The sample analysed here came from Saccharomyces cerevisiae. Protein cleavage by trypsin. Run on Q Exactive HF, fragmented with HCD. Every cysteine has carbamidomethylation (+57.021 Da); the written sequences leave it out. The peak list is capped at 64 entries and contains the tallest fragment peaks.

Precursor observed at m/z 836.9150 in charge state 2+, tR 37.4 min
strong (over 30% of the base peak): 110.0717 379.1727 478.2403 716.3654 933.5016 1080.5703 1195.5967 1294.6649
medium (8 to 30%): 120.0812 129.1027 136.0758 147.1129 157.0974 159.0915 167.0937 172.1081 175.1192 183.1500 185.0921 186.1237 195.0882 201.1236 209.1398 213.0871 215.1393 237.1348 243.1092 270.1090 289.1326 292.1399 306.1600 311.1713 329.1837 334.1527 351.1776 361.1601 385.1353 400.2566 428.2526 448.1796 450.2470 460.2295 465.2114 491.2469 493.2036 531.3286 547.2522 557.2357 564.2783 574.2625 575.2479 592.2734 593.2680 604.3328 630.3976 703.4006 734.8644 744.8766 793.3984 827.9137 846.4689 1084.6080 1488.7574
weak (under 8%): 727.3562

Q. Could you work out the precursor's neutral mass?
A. 1671.815 Da, the result of (m/z minus 1.00728) times 2.

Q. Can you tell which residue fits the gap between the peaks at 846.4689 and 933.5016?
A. Here the gap is 87.0327, a match for serine (S) with its residue mass of 87.0320.

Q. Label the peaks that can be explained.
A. 175.1192 -> y(1), 531.3286 -> y(5), 630.3976 -> y(6), 846.4689 -> y(8), 933.5016 -> y(9), 1080.5703 -> y(10), 1195.5967 -> y(11), 1294.6649 -> y(12), 716.3654 -> y(13)^2, 1488.7574 -> y(14), 744.8766 -> y(14)^2, 793.3984 -> y(15)^2, 185.0921 -> b(2), 379.1727 -> b(4), 478.2403 -> b(5), 593.2680 -> b(6), 361.1601 -> b(4)-18, 460.2295 -> b(5)-18, 157.0974 -> a(2), 351.1776 -> a(4), 450.2470 -> a(5), 827.9137 -> parent-18^2, 167.0937 -> GH-28 internal, 195.0882 -> GH internal, 201.1236 -> VT internal, 209.1398 -> HV-28 internal, 237.1348 -> HV internal, 292.1399 -> PGH internal, 110.0717 -> immonium H, 120.0812 -> immonium F

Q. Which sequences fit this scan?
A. SPGHVDFSSEVTAALR (0.99)

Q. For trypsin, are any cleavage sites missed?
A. No.

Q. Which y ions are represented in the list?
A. y1, y5, y6, y8, y9, y10, y11, y12, y13, y14 and y15.

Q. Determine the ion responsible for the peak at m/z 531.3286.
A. Identity of m/z 531.3286: y(5) - the last 5 residues (TAALR), charge 1+.